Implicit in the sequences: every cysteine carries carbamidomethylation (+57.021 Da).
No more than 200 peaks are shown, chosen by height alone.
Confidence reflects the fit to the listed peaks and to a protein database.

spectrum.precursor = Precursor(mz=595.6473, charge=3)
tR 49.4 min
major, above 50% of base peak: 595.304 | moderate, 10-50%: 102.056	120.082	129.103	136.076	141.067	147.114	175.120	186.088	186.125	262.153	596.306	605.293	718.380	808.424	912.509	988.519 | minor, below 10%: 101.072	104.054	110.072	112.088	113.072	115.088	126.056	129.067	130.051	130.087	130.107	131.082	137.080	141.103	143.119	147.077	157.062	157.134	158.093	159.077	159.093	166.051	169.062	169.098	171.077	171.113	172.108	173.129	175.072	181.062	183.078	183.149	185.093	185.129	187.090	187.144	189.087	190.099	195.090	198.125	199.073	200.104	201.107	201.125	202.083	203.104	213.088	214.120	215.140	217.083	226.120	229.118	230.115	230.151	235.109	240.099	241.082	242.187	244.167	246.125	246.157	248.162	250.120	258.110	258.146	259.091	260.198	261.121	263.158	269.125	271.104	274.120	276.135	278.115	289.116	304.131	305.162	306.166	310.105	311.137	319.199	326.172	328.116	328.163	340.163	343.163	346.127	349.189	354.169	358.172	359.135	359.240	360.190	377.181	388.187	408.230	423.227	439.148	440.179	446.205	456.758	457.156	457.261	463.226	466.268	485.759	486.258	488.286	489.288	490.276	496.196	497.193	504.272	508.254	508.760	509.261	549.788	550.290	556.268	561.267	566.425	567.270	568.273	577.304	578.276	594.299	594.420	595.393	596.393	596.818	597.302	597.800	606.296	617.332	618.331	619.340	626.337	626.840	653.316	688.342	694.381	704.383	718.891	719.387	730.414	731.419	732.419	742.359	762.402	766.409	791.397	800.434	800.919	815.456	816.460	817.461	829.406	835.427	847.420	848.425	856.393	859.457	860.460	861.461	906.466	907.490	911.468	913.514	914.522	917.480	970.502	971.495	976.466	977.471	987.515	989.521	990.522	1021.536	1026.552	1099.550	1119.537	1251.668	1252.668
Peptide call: ANYGKPQNPPIDTEIK
P(correct): 90%
Competing matches: none
Modifications: none | Chemical formula: C79H125N21O26 | Theoretical neutral mass: 1783.9105 Da | Error: +5.4 ppm | Cleavages seen: 8 of 15 | Protein match: Succinate dehydrogenase assembly factor 2, mitochondrial (CAALFM_C108690WA, A0A1D8PEE2) | Measured neutral mass: 1783.920 Da
Interpreted peaks: 147.114 is y1 | 260.198 is y2 | 815.456 is y7 | 408.230 is y7^2 | 912.509 is y8 | 456.758 is y8^2 | 1026.552 is y9 | 1251.668 is y11 | 626.337 is y11^2 | 718.891 is y13^2 | 800.434 is y14^2 | 186.088 is b2 | 129.103 is y1-H2O | 130.087 is y1-NH3 | 242.187 is y2-H2O | 617.332 is y11-H2O^2 | 169.062 is b2-NH3 | 742.359 is b7-NH3 | 856.393 is b8-NH3 | 158.093 is a2 | 101.072 is imm(Q) | 102.056 is imm(E) | 136.076 is imm(Y) | 130.107 is y1-H2O+i | 137.080 is imm(Y)+i | 187.090 is b2+i | 457.261 is y8^2+i | 626.840 is y11^2+i | 816.460 is y7+i | 817.461 is y7+2i | 913.514 is y8+i | 914.522 is y8+2i | 1252.668 is y11+i

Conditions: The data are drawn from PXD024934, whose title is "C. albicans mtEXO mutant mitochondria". The material is from Candida albicans. Conditions of this sample: material: isolated mitochondria; extract: FASP trypsin digest. Digestion of the proteins employed trypsin. Acquisition details: instrument LTQ Orbitrap Elite, fragmentation HCD.